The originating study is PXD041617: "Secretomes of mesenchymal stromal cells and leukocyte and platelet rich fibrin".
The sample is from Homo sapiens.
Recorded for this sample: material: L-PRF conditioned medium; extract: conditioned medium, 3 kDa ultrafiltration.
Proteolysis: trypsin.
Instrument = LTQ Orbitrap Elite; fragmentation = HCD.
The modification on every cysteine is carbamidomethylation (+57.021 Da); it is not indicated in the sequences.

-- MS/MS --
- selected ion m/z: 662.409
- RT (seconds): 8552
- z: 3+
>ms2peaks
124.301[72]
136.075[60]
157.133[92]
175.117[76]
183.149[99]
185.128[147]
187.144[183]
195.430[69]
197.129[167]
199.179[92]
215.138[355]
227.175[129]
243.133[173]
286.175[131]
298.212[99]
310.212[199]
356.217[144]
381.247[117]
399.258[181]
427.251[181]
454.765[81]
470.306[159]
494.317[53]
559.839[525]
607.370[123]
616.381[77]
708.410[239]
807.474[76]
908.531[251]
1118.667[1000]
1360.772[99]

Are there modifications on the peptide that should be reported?
Nope.

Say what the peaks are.
175.117 -> y1 +R, 470.306 -> y4 +PVV, 607.370 -> y5 +H, 708.410 -> y6 +T, 807.474 -> y7 +V, 908.531 -> y8 +T, 454.765 -> y8++, 1118.667 -> y10 +PL, 559.839 -> y10++, 616.381 -> y11++ +I, 1360.772 -> y12 +E, 215.138 -> b2 +IT, 399.258 -> b4 +IA, 197.129 -> b2-H2O, 310.212 -> b3-H2O, 381.247 -> b4-H2O, 187.144 -> a2, 157.133 -> internal IA-CO, 185.128 -> internal IA, 199.179 -> internal LL-CO, 227.175 -> internal LL, 243.133 -> internal LE, 286.175 -> internal TIA, 298.212 -> internal IAL, 356.217 -> internal LLE, 427.251 -> internal ALLE

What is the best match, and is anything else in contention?
ITIALLEIPLTVTHPVVR
Confidence: firm
Runners-up: n/a

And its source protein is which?
Alpha-2-macroglobulin (A2M, P01023), residues 1105 to 1122.